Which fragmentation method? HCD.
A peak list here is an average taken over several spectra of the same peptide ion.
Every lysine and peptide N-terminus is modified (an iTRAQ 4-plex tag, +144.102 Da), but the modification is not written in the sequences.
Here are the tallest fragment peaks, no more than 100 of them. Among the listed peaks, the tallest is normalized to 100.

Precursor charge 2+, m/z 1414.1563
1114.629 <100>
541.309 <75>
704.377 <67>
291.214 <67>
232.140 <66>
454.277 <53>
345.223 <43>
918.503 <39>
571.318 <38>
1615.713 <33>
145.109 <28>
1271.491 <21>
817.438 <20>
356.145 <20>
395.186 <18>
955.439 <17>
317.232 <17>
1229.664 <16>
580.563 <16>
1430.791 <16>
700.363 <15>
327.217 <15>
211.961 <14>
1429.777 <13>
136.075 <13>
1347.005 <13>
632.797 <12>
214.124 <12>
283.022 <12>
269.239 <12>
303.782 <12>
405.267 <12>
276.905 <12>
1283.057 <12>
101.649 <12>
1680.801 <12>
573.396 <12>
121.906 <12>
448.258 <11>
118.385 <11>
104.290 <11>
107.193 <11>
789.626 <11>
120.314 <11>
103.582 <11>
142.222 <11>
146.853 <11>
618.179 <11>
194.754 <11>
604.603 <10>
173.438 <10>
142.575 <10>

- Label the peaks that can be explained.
  y1 +K 291.214, y2 +Y 454.277, y3 +S 541.309, y4 +Y 704.377, y6 +TL 918.503, y8 +PV 1114.629, y9 +D 1229.664, y11 +TV 1429.777, b1 +S 232.140, b2 +L 345.223, b4 +PE 571.318, b5 +E 700.363, b2-H2O 327.217, b8-H3PO4 955.439, b14-H3PO4 1615.713, a2 317.232, internal PEE 356.145, immonium Y 136.075, tag ion 145.109, y11 iso1 1430.791

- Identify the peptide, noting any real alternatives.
  #1 SLPEES(+79.97)GEETDTVDPVTLYSYK (prob. 0.90)
#2 SLPEESGEET(+79.97)DTVDPVTLYSYK (prob. 0.10)
The doubt is over which residue is modified.

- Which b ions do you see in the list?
  b1, b2, b4 and b5.

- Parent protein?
  Inter-alpha-trypsin inhibitor heavy chain H2 (Itih2, Q61703), residues 55 to 76.